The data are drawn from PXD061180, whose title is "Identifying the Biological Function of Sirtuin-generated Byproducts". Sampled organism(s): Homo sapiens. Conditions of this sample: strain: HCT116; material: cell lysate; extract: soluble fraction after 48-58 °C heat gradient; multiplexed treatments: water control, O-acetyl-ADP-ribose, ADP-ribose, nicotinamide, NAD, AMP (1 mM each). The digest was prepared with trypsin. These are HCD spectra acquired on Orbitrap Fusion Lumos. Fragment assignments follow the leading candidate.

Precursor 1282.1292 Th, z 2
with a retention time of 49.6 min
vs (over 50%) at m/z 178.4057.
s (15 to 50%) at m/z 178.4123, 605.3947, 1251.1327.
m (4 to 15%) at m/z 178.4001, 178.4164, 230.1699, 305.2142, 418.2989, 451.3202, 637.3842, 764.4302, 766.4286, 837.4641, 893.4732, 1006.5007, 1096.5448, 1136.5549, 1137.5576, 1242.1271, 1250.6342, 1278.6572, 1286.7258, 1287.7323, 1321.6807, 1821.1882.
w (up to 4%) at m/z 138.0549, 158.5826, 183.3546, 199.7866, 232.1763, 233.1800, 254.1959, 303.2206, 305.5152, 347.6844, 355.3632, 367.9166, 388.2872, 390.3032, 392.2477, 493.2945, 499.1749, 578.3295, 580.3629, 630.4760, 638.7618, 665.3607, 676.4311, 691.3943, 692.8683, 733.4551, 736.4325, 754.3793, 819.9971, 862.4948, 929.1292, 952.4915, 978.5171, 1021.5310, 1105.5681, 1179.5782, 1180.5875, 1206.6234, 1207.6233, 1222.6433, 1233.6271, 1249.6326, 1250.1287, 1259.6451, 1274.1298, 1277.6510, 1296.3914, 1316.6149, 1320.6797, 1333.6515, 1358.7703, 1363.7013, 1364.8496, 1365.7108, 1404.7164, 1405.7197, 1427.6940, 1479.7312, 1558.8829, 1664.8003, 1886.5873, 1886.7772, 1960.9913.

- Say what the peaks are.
  y1 +K(+304.21) 451.3202, y2 +E 580.3629, y3 +G 637.3842, y4 +E 766.4286, y5 +A 837.4641, y6 +D 952.4915, y8 +GS 1096.5448, y11 +LAM(+15.99) 1427.6940, b1 +(+304.21)-L 418.2989, b2 +C(+57.02) 578.3295, b3 +S 665.3607, b4 +V 764.4302, b5 +E 893.4732, b6 +Q 1021.5310, b7 +D 1136.5549, b8 +L 1249.6326, b9 +A 1320.6797, y9-CH4SO 1179.5782, y11-CH4SO 1363.7013, a1 390.3032, a4 736.4325, prec-CH4SO^2 1250.1287, whole tag 305.2142, b7 13C 1137.5576, y9-CH4SO 13C 1180.5875

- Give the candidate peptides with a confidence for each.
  {"(+304.21)-LC(+57.02)SVEQDLAM(+15.99)GSDAEGEK(+304.21)": 0.99}
Likely interfering peptide: (+304.21)-STPTAEDVTAPLVDEGAPGK(+304.21), 2+, precursor 1282.19. Ions: b2 493.2945, y3 605.3947, y4 676.4311, b4 691.3943, y5 733.4551, y6 862.4948, b7 1006.5007, b8 1105.5681, b9 1206.6234, b10 1277.6510, y10 1286.7258